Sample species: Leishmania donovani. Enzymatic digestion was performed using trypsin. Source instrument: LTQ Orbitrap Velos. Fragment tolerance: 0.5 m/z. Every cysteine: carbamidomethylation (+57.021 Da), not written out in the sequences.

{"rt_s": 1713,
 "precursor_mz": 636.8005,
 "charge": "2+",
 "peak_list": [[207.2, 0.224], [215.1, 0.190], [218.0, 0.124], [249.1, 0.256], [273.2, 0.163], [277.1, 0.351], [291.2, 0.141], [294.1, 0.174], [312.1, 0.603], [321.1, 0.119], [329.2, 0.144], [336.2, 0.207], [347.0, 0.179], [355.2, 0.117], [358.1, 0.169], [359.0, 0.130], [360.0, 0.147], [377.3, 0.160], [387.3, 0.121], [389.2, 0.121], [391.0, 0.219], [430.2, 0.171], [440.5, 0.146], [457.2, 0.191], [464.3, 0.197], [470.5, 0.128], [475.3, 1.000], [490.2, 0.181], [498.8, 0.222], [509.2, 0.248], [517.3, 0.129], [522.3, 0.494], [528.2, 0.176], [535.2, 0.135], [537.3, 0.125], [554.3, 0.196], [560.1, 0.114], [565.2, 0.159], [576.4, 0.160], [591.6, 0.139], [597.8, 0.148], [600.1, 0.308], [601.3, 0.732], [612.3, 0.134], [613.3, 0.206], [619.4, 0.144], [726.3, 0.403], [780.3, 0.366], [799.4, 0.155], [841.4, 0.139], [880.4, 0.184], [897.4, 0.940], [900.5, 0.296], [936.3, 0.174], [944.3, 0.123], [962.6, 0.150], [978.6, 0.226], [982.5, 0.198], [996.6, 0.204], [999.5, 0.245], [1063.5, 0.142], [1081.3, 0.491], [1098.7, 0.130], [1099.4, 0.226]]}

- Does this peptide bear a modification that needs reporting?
  No, nothing to report.

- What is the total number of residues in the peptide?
  Peptide length = 10 residues.

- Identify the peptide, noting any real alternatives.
  EFVGNNHYHR
Probability: 99%
Other possibilities: -

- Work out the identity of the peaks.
  249.1,a2
277.1,b2
294.1,y2-H2O
312.1,y2
358.1,b3-H2O
457.2,y3-H2O
475.3,y3
498.8,y8^2
612.3,y4
726.3,y5
780.3,b7-H2O
880.4,y7-NH3
897.4,y7
996.6,y8

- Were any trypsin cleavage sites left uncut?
  There are none.

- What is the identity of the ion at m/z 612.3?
  The signal at m/z 612.3 is annotated y4: the last 4 residues (HYHR), charge 1+.

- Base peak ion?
  m/z 475.3 is identified as y3, representing the last 3 residues (YHR), charge 1+.